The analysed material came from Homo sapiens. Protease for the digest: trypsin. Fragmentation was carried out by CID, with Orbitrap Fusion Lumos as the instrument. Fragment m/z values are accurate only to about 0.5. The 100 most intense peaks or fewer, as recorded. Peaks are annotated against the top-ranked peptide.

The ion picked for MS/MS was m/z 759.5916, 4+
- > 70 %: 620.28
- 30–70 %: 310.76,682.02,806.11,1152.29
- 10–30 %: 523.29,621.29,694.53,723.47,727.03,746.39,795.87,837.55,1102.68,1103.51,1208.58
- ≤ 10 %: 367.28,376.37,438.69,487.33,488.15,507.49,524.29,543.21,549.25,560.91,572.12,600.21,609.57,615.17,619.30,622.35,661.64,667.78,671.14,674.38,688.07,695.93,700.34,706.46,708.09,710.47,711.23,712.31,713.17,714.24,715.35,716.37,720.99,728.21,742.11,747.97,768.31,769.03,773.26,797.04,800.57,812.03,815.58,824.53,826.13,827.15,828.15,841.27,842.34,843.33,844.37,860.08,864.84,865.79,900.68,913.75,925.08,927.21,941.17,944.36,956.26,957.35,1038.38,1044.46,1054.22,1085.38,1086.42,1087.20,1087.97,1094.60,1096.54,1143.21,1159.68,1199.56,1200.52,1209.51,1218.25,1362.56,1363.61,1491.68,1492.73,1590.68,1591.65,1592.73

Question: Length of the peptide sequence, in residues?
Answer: Number of residues: 21.

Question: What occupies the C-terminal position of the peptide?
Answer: Lysine (K)

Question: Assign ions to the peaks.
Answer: [(376.37, "y1 +K(tmt)"), (523.29, "y2 +F"), (620.28, "y3 +P"), (310.76, "y3 2+"), (367.28, "y4 2+ +I"), (723.47, "y10 2+"), (837.55, "y12 2+ +EV"), (549.25, "b3 +(tmt)-YGV"), (712.31, "b4 +Y"), (841.27, "b5 +E"), (1085.38, "b7 +DE"), (1199.56, "b8 +N"), (1362.56, "b9 +Y"), (682.02, "b9 2+"), (1491.68, "b10 +E"), (746.39, "b10 2+"), (1590.68, "b11 +V"), (795.87, "b11 2+"), (1152.29, "b17 2+"), (1208.58, "b18 2+ +I"), (674.38, "y10-H3PO4 2+"), (1102.68, "b17-H3PO4 2+"), (1143.21, "b17-H2O 2+"), (1159.68, "b18-H3PO4 2+"), (694.53, "b4-H2O or y9 2+"), (524.29, "y2 isotope"), (621.29, "y3 isotope"), (842.34, "b5 isotope"), (1086.42, "b7 isotope"), (1200.52, "b8 isotope"), (1363.61, "b9 isotope"), (1492.73, "b10 isotope"), (1591.65, "b11 isotope")]

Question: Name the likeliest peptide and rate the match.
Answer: (tmt)-YGVYEDENYEVGS(ph)DDEEIPFK(tmt) (confidence 0.99)